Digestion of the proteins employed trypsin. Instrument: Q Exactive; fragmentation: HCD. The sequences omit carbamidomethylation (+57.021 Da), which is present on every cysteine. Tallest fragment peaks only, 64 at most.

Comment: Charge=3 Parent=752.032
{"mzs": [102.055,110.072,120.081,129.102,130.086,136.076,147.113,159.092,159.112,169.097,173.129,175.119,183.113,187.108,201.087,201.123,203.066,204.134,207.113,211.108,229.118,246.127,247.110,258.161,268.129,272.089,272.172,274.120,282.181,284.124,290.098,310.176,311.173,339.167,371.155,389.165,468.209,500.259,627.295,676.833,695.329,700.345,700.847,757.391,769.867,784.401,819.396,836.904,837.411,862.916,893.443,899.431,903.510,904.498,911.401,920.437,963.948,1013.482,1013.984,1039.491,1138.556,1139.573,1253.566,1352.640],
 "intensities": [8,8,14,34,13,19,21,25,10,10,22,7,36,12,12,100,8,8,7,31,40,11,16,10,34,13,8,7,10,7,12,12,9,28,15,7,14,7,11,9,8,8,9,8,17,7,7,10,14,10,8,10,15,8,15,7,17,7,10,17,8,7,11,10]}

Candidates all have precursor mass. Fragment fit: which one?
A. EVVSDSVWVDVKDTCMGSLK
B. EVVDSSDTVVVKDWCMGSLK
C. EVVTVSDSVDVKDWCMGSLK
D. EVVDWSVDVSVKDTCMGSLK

EVVSDSVWVDVKDTCMGSLK (A). Count the b and y ions that match: 16 for A, 7 for B, 5 for C and 9 for D.

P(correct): 0.99
Explained peaks: a2 201.12; b2 229.12; y1-H2O 129.10; b2-H2O 211.11; Imm-W 159.09; y1 147.11; y13^2 769.87; y9 1039.49; y17^2 963.95; y8 911.40; int. SDS-H2O 272.09; y1-NH3 130.09; int. VS 187.11; int. SDS 290.10; b3-H2O 310.18; y11 1253.57; y11^2 627.30; int. VS-CO 159.11; y18^2 13C 1013.98; y15^2 862.92; y12 1352.64; int. VS-H2O 169.10; y12^2 676.83; y6 695.33; a1 102.06; int. SD 203.07; y10 1138.56; int. VSDS 389.17; y16^2 920.44; y18^2 1013.48; y14^2 819.40